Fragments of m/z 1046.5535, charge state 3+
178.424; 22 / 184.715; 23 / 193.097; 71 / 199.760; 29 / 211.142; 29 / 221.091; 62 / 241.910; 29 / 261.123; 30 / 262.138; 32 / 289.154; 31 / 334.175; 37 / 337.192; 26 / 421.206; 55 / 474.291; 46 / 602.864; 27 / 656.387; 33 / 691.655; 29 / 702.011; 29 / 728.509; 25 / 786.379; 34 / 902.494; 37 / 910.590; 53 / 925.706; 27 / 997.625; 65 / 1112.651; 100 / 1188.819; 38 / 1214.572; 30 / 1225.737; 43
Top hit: GYLSPYFVNKPDTM(ox)VAELEGPLLLLVDK
Est. probability: 60%
Precursor neutral mass: 3136.639 Da
Explained peaks: 193.10 is a2 | 221.09 is b2 | 421.21 is b4 | 910.59 is y8 | 474.29 is y4 | 334.18 is b3 | 262.14 is y2

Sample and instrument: The enzyme used for digestion was trypsin. Measured on Orbitrap Fusion Lumos (HCD).